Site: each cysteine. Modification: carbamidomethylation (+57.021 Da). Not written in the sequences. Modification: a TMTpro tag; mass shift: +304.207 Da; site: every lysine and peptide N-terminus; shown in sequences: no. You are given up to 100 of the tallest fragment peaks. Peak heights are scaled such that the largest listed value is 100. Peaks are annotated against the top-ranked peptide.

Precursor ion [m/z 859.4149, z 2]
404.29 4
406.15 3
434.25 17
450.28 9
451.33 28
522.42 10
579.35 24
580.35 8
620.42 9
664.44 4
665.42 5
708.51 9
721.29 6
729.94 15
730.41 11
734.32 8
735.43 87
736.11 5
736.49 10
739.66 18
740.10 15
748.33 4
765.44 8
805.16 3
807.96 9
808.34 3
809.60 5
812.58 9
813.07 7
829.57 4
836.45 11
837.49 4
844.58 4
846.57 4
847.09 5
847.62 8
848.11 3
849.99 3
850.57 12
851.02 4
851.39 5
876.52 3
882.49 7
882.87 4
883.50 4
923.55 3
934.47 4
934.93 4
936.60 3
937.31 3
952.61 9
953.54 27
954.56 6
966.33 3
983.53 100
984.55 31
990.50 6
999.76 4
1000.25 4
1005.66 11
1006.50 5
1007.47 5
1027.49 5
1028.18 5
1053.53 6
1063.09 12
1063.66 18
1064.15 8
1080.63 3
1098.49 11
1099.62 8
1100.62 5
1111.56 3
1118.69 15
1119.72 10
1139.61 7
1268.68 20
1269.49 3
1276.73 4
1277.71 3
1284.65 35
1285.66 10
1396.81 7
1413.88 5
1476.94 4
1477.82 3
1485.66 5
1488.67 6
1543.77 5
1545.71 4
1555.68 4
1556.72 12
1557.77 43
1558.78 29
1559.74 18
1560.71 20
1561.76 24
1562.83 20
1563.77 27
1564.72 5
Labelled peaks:
434.25 → b1
450.28 → y3
579.35 → y4
580.35 → y4 M+1
620.42 → b2
735.43 → b3
748.33 → y5-17
765.44 → y5
836.45 → y6
837.49 → y6 M+1
850.57 → parent-18^2+
882.49 → b4
953.54 → b5
954.56 → b5 M+1
983.53 → y7
984.55 → y7 M+1
1080.63 → y8-18
1098.49 → y8
1099.62 → y8 M+1
1139.61 → b6
1268.68 → b7
1269.49 → b7 M+1
1284.65 → y9
1285.66 → y9 M+1
1396.81 → b8
1543.77 → b9
Call: EWDFAWEQFR
Chance of being right: 99%
Precursor error: -4.0 ppm
Intensity explained: 43%
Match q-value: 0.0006
Order not fixed by the main ion series: none

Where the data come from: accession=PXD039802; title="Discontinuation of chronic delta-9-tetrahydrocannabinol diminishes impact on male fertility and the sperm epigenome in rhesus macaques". This sample is of Macaca mulatta origin. The sample: run type: fraction series; material: seminal fluid; mixed conditions: pre-THC, moderate THC, heavy THC and post-discontinuation samples plus pooled reference. Cleavage enzyme: trypsin. MS/MS acquired on Orbitrap Fusion. Expect fragment mass errors of up to 0.5 m/z.